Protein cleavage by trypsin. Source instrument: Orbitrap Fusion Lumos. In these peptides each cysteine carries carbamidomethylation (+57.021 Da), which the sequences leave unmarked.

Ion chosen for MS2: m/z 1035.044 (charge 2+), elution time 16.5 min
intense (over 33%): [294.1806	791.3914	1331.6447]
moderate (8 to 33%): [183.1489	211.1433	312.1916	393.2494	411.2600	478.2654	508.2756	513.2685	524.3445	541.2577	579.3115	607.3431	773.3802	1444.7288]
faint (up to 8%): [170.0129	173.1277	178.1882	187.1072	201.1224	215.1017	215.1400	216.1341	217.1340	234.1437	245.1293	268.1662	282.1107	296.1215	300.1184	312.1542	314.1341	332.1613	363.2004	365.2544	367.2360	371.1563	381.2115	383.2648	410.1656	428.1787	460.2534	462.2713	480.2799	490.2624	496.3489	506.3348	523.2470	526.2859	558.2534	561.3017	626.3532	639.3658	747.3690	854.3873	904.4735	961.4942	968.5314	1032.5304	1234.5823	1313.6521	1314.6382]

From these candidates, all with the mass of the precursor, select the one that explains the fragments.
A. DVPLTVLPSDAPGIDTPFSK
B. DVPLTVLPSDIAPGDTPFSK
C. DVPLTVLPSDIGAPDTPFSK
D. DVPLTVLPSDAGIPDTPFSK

Choice D (DVPLTVLPSDAGIPDTPFSK). b and y ions with a match: 12 for A, 11 for B, 12 for C and 14 for D.

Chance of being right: 0.99
Annotation:
y2 234.1437
y3 381.2115
y4 478.2654
y5 579.3115
y7 791.3914
y8 904.4735
y9 961.4942
y10 1032.5304
y12 1234.5823
y13 1331.6447
y14 1444.7288
b2 215.1017
b3 312.1542
b5 526.2859
y2-H2O 216.1341
y3-H2O 363.2004
y4-H2O 460.2534
y5-H2O 561.3017
y7-H2O 773.3802
b5-H2O 508.2756
b6-H2O 607.3431
a2 187.1072
TV-CO internal 173.1277
PL-CO internal 183.1489
TV internal 201.1224
PL internal 211.1433
LT internal 215.1400
PF-CO internal 217.1340
PF internal 245.1293
GIP internal 268.1662
PLT-H2O internal 294.1806
PDT-H2O internal 296.1215
PSD internal 300.1184
PLT internal 312.1916
PDT internal 314.1341
PFS internal 332.1613
PSDA internal 371.1563
VPLT internal 411.2600
PSDAG internal 428.1787
PLTVL internal 524.3445
PSDAGI internal 541.2577
PDTPF internal 558.2534